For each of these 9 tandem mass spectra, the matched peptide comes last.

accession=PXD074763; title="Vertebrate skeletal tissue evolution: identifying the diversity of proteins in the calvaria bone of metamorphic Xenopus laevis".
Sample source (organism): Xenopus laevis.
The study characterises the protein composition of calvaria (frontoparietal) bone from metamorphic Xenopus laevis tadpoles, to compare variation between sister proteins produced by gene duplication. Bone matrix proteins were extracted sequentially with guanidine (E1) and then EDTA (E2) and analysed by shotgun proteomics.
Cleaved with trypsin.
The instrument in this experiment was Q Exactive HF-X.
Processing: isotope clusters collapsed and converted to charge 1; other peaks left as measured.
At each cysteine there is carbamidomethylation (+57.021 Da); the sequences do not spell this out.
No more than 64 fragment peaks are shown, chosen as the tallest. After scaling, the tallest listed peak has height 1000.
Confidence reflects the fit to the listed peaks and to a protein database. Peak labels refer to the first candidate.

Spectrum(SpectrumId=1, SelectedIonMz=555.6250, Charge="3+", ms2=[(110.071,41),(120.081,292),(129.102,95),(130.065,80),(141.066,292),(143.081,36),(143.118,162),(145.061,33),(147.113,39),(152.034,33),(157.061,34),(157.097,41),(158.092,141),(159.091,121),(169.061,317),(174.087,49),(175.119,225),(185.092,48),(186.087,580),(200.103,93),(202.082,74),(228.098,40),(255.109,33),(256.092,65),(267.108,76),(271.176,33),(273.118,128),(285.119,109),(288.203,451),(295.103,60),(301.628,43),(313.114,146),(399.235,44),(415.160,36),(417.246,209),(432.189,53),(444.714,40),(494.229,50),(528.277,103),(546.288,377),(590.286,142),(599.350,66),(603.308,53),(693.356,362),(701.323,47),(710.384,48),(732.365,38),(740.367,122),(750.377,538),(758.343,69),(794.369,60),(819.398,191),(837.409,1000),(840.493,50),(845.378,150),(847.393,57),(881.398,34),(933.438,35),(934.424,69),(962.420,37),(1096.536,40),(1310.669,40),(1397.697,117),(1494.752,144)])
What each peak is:
- 143.118: a2
- 1494.752: y13
- 740.367: y6
- 1397.697: y12
- 129.102: y1-H2O
- 603.308: y5
- 110.071: immonium H
- 1310.669: y11
- 1096.536: y9
- 147.113: y1
Plausible peptides:
1. GLPSTLNELHLDNNK (confidence 0.90)
PTMs: none
Molecular formula: C71H117N21O25
Precursor mass error: +0.1 ppm
Share of listed intensity explained: 10%
Protein's organism: Xenopus laevis

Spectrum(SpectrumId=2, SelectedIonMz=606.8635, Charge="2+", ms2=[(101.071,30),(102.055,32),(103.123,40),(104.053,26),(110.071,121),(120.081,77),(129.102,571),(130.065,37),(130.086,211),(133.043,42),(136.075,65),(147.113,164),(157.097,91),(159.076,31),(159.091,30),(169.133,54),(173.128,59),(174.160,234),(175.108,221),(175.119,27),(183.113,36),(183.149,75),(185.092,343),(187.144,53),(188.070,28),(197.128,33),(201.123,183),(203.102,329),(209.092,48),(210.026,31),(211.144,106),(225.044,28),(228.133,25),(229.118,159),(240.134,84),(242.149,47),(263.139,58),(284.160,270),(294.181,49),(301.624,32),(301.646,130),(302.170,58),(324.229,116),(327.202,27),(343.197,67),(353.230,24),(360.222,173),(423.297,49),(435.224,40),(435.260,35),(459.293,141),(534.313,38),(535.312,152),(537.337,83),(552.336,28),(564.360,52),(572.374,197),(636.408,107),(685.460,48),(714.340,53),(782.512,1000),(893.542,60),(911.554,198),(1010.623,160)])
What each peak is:
- 782.512: y7
- 129.102: y1-H2O
- 185.092: b2-H2O
- 203.102: b2
- 284.160: b3-H2O
- 175.108: a2
- 130.086: y1-NH3
- 911.554: y8
- 572.374: y5
- 201.123: int. TV
- 360.222: y3
- 147.113: y1
- 1010.623: y9
- 229.118: int. VE
- 459.293: y4
- 324.229: int. PLL
- 636.408: int. PLLVNV
- 211.144: int. PL
- 537.337: int. PLLVN
- 183.149: int. PL-CO
- 343.197: y3-NH3
- 893.542: y8-H2O
- 173.128: int. TV-CO
- 302.170: b3
- 423.297: int. PLLV
- 685.460: y6
- 183.113: int. TV-H2O
- 102.055: immonium E
- 327.202: int. LVN
Plausible peptides:
1. TTVEPLLVNVK (confidence 0.99)
PTMs: none
Molecular formula: C55H97N13O17
Precursor mass error: -0.1 ppm
Share of listed intensity explained: 73%
Protein's organism: Xenopus laevis

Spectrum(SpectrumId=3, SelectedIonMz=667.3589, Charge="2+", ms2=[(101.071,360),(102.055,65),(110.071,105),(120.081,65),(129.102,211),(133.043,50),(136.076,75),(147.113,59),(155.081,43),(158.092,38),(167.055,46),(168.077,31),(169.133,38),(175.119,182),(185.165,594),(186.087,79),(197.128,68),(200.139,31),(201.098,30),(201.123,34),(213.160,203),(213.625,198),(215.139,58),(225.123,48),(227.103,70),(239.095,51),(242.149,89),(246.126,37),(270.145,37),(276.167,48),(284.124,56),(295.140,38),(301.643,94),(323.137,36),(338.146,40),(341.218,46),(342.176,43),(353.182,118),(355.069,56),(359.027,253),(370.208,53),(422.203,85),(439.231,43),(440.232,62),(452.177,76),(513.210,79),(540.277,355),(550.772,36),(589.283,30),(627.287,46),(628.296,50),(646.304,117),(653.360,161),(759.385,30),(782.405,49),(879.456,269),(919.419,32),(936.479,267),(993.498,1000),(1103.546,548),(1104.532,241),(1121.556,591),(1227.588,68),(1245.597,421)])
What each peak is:
- 993.498: y9
- 185.165: a2
- 1121.556: y10
- 1103.546: y10-H2O
- 101.071: immonium Q
- 540.277: y4
- 879.456: y7
- 936.479: y8
- 1104.532: y10-NH3
- 213.160: b2
- 175.119: y1
- 653.360: y5
- 242.149: int. IQ
- 422.203: y3-NH3
- 186.087: int. QG
- 136.076: immonium Y
- 227.103: int. PE
- 197.128: int. IT-H2O
- 102.055: immonium E
- 440.232: y7(2+)
- 215.139: int. IT
- 284.124: int. GPE
- 782.405: y6
- 276.167: y2
- 341.218: b3
- 155.081: int. GP
- 439.231: y3
- 158.092: y1-NH3
Plausible peptides:
1. VIQGGPEITYTR (confidence 0.99)
PTMs: none
Molecular formula: C59H96N16O19
Precursor mass error: -0.4 ppm
Share of listed intensity explained: 67%

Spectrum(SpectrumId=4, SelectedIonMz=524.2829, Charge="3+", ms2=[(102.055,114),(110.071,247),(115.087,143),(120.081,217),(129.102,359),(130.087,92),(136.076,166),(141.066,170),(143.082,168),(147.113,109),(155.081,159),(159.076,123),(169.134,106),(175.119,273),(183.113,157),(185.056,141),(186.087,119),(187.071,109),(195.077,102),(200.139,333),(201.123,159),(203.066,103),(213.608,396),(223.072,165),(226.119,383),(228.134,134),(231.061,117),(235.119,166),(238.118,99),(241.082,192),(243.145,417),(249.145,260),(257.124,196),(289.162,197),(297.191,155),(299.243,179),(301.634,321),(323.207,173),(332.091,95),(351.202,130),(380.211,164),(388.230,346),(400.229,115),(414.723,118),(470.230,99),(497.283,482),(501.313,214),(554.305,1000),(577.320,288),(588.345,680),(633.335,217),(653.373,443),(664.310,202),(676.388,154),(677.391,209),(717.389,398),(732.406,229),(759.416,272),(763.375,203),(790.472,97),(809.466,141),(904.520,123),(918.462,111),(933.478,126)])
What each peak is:
- 554.305: y6
- 497.283: y5
- 653.373: y7
- 226.119: int. GPA
- 175.119: y1
- 249.145: y5(2+)
- 809.466: y9
- 228.134: int. AGV
- 351.202: int. PGPV
- 159.076: a2
- 400.229: y4
- 102.055: immonium E
- 918.462: b11
- 187.071: b2
Plausible peptides:
1. GEPGPVGPAGVVGPAGPR (confidence 0.90)
PTMs: none
Molecular formula: C69H111N21O21
Precursor mass error: +0.3 ppm
Share of listed intensity explained: 28%
Protein's organism: Xenopus laevis

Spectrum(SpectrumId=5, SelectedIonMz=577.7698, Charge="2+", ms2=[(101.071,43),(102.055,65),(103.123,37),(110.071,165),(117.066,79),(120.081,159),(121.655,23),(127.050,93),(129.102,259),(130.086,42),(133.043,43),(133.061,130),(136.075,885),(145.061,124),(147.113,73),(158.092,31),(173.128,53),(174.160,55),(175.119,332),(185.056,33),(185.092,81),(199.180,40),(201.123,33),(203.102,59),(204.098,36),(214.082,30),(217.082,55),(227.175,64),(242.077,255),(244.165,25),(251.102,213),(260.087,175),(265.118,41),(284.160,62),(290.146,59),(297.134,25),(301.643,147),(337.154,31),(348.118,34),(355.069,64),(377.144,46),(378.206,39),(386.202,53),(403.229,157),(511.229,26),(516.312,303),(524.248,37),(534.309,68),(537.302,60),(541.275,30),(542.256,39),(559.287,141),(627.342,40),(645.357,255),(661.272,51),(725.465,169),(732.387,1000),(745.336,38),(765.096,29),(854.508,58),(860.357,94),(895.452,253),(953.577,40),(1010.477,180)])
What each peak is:
- 732.387: y6
- 136.075: immonium Y
- 175.119: y1
- 516.312: y4
- 242.077: b3-H2O
- 645.357: y5
- 895.452: y7
- 251.102: int. YS
- 1010.477: y8
- 260.087: b3
- 403.229: y3
- 145.061: b2
- 127.050: b2-H2O
- 117.066: a2
- 102.055: immonium E
- 227.175: int. IL
- 290.146: y2
- 217.082: int. SE
- 386.202: y3-NH3
- 199.180: int. IL-CO
- 627.342: y5-H2O
- 158.092: y1-NH3
Plausible peptides:
1. GSDYSEILDR (confidence 0.99)
PTMs: none
Molecular formula: C48H75N13O20
Precursor mass error: -0.1 ppm
Share of listed intensity explained: 63%

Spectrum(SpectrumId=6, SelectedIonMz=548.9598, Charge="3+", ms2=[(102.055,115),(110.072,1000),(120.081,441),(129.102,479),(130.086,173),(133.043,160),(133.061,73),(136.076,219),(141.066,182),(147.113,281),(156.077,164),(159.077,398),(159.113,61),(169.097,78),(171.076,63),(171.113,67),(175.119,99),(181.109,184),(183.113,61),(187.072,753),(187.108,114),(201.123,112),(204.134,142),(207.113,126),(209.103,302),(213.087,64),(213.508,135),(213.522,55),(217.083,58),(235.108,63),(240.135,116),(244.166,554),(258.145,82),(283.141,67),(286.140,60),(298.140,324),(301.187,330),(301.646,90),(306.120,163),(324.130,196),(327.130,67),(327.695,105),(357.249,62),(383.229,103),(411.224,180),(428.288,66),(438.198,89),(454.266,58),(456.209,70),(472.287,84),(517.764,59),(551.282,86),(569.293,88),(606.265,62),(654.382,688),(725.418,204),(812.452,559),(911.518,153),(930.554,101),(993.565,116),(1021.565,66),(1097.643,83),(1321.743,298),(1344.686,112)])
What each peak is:
- 110.072: immonium H
- 129.102: y1-H2O
- 301.187: y3
- 209.103: b2
- 1321.743: y12
- 147.113: y1
- 324.130: b3
- 181.109: a2
- 130.086: y1-NH3
- 306.120: b3-H2O
- 133.043: immonium C(cam)
- 204.134: y2
- 187.108: y2-NH3
- 1344.686: b12
- 327.130: int. DPN
- 283.141: int. PNA
- 606.265: b6
Plausible peptides:
1. HADPNALVRPLCPGK (confidence 0.90)
PTMs: only the fixed ones
Molecular formula: C71H117N23O20S
Precursor mass error: +0.6 ppm
Share of listed intensity explained: 35%

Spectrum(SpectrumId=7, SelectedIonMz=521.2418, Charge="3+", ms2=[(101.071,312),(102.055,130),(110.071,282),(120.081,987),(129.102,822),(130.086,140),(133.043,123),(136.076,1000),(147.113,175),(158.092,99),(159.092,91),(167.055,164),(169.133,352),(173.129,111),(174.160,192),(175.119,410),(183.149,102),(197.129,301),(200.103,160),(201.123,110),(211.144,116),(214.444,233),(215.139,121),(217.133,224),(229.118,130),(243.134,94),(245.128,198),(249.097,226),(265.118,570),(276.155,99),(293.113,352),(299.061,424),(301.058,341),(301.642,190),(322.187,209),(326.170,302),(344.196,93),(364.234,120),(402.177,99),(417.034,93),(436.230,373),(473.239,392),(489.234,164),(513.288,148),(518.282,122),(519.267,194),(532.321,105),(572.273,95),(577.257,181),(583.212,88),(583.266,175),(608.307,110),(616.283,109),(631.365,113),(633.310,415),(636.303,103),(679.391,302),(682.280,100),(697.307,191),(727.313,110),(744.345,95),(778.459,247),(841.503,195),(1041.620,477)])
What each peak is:
- 136.076: immonium Y
- 120.081: immonium F
- 633.310: y5-CH4SO
- 175.119: y1
- 473.239: b4
- 436.230: y3
- 101.071: immonium Q
- 326.170: int. PVE
- 217.133: a2
- 322.187: y2
- 245.128: b2
- 519.267: y4-CH4SO
- 697.307: y5
- 583.266: y4
- 489.234: int. PVEY
- 102.055: immonium E
- 608.307: a5
- 636.303: b5
- 158.092: y1-NH3
- 344.196: b3
Plausible peptides:
1. FPVEYTQNM[Oxidation]NFR (confidence 0.99)
PTMs: oxidation on M9
Molecular formula: C70H100N18O21S
Precursor mass error: +0.3 ppm
Share of listed intensity explained: 41%

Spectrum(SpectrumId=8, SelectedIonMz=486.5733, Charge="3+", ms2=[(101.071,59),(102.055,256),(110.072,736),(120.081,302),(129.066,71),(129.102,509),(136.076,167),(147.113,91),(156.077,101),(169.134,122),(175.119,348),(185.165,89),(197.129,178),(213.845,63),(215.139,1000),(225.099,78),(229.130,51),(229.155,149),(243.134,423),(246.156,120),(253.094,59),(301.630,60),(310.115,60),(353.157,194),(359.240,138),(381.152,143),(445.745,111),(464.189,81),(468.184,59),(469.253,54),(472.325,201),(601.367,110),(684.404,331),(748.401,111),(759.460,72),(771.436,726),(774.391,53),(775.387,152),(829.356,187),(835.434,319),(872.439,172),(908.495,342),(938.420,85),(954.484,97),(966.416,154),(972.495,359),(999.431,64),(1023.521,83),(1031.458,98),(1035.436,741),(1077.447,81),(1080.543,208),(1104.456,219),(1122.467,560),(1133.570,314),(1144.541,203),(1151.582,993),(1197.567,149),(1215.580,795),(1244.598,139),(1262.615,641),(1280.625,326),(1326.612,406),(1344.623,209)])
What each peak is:
- 215.139: a2
- 1151.582: y11-CH4SO
- 1215.580: y11
- 110.072: immonium H
- 771.436: y7-CH4SO
- 243.134: b2
- 1326.612: y12-H2O
- 972.495: y8
- 175.119: y1
- 908.495: y8-CH4SO
- 684.404: y6-CH4SO
- 1280.625: y12-CH4SO
- 835.434: y7
- 102.055: immonium E
- 1344.623: y12
- 1080.543: y10-CH4SO
- 1144.541: y10
- 472.325: y4
- 1197.567: y11-H2O
- 381.152: int. AGDH
- 359.240: y3
- 246.156: y2
- 748.401: y6
- 601.367: y5
- 954.484: y8-H2O
- 1023.521: y9-CH4SO
- 310.115: int. GDH
- 229.130: y2-NH3
Plausible peptides:
1. LEAGDHSM[Oxidation]ELLAR (confidence 0.99)
PTMs: oxidation on M8
Molecular formula: C60H100N18O22S
Precursor mass error: +0.0 ppm
Share of listed intensity explained: 59%
Protein's organism: Xenopus laevis

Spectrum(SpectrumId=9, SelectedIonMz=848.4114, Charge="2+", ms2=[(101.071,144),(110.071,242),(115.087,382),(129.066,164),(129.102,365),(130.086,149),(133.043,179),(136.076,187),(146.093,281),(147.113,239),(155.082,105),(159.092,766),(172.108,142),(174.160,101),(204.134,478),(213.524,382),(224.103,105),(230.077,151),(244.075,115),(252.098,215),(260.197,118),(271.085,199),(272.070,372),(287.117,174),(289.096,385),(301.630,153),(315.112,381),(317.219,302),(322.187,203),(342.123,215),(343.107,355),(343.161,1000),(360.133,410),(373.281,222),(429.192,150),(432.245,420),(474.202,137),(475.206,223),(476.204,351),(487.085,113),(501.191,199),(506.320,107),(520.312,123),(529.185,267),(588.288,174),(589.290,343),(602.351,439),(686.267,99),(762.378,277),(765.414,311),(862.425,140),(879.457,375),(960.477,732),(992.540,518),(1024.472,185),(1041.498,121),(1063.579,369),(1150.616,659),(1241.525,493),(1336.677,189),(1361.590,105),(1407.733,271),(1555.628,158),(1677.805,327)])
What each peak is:
- 159.092: immonium W
- 1150.616: y11
- 992.540: y9
- 204.134: y2
- 602.351: y6
- 432.245: y4
- 360.133: b3
- 289.096: b2
- 879.457: y8
- 272.070: b2-NH3
- 1063.579: y10
- 129.102: y1-H2O
- 343.107: b3-NH3
- 765.414: y7
- 317.219: y3
- 1407.733: y13
- 529.185: b4-NH3
- 147.113: y1
- 342.123: b3-H2O
- 271.085: b2-H2O
- 136.076: immonium Y
- 133.043: immonium C(cam)
- 130.086: y1-NH3
- 101.071: a1
- 862.425: y8-NH3
- 1361.590: b12-H2O
- 686.267: b6-H2O
Plausible peptides:
1. QCAWSALNYGIDLGK (confidence 0.99)
PTMs: only the fixed ones
Molecular formula: C75H114N20O23S
Precursor mass error: -0.2 ppm
Share of listed intensity explained: 49%